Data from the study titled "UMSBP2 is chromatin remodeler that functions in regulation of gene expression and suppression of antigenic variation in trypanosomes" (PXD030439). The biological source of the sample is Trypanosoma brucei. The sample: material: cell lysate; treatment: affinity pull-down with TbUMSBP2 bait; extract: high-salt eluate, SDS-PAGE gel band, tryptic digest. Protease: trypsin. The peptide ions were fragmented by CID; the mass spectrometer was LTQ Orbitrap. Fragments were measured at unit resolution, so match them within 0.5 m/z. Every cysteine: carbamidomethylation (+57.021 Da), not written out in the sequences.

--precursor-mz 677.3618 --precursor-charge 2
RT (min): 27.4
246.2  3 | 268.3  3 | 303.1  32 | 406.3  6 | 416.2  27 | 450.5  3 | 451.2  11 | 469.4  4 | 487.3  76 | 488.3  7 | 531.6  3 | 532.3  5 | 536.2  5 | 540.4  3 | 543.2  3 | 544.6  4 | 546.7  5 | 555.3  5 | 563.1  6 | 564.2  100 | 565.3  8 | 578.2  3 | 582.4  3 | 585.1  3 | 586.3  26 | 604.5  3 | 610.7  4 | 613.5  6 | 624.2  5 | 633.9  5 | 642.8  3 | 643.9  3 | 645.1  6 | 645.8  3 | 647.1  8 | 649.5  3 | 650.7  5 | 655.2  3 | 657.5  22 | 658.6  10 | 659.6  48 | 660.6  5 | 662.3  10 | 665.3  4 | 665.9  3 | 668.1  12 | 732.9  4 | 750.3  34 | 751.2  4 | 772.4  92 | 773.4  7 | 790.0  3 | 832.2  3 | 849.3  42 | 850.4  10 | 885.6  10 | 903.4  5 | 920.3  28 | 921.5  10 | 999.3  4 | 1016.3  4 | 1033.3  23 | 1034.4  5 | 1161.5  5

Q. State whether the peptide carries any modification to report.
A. No, there is none to report.

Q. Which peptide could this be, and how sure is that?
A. EPQNLDAVALGAR, almost certain, 99%

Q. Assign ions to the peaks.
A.
* 246.2 = y(2)
* 303.1 = y(3)
* 416.2 = y(4)
* 487.3 = y(5)
* 586.3 = y(6)
* 657.5 = y(7)
* 772.4 = y(8)
* 885.6 = y(9)
* 582.4 = b(5)
* 451.2 = b(4)-H2O
* 750.3 = b(7)-H2O
* 849.3 = b(8)-H2O
* 920.3 = b(9)-H2O
* 1161.5 = b(12)-H2O
* 564.2 = b(5)-H2O or y(11)^2
* 488.3 = y(5) M+1
* 658.6 = y(7) M+1
* 773.4 = y(8) M+1

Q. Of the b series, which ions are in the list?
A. b5.

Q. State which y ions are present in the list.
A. y2, y3, y4, y5, y6, y7, y8 and y9.